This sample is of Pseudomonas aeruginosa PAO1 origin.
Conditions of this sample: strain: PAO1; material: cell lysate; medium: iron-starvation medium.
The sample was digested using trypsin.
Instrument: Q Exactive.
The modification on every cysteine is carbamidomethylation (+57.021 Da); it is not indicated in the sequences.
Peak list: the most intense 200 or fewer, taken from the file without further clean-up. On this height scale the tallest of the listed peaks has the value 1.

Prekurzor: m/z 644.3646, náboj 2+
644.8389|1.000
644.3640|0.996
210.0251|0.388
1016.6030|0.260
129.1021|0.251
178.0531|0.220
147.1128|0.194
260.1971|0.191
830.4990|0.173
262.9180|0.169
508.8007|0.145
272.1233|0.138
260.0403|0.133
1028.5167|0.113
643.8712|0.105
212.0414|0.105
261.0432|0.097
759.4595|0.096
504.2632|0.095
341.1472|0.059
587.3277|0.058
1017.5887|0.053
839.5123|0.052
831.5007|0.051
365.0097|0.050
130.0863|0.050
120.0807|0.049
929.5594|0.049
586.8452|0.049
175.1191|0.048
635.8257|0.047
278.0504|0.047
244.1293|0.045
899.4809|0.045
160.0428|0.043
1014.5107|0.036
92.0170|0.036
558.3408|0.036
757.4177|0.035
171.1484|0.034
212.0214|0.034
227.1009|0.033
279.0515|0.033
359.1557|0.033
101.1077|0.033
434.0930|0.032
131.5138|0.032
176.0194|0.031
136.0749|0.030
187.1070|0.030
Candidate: DGVSVAKEIELK [0.99]
PTMs: none; Elemental formula: C56H98N14O20; Share of listed intensity explained: 49%; Bonds covered: 9 of 11; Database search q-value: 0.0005; Neutral mass: 1286.715 Da
Matched peaks: y1 = 147.1128, y2 = 260.1971, y6 = 759.4595, y7 = 830.4990, y8 = 929.5594, y9 = 1016.6030, y9²⁺ = 508.8007, y10²⁺ = 558.3408, y11²⁺ = 586.8452, b3 = 272.1233, b4 = 359.1557, b9 = 899.4809, b10 = 1028.5167, y1-H2O = 129.1021, y1-NH3 = 130.0863, b4-H2O = 341.1472, a3 = 244.1293, prec²⁺ = 644.3640, internal-VS = 187.1070, imm. K = 101.1077, y7 13C = 831.5007